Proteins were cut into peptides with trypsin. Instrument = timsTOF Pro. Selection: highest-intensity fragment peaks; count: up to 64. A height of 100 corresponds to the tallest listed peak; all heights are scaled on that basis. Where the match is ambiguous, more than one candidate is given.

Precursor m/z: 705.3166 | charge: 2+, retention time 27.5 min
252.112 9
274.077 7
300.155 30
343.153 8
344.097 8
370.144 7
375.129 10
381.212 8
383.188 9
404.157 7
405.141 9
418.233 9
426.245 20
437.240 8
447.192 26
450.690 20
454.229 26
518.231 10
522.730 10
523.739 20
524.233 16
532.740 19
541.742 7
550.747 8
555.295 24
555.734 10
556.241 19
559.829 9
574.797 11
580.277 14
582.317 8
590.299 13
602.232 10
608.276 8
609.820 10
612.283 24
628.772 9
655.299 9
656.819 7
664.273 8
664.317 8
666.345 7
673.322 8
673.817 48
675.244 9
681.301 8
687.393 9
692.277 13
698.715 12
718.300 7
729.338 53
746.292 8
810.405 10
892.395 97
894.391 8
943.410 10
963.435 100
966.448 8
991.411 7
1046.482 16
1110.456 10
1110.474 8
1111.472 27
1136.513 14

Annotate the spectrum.
m/z 426.245: y4
m/z 555.295: y5
m/z 729.338: y6
m/z 892.395: y7
m/z 963.435: y8
m/z 1110.474: y9
m/z 555.734: y9++
m/z 612.283: y10++
m/z 300.155: b3
m/z 447.192: b4
m/z 518.231: b5
m/z 681.301: b6
m/z 1046.482: y9-CH4SO
m/z 523.739: y9-CH4SO++
m/z 454.229: b5-CH4SO

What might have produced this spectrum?
ADLM(+15.99)AYC(+71.04)EAHAK (prob. 99%)

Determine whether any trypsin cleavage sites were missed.
The peptide contains none.

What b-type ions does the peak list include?
b3, b4, b5 and b6.

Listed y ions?
y4, y5, y6, y7, y8, y9 and y10.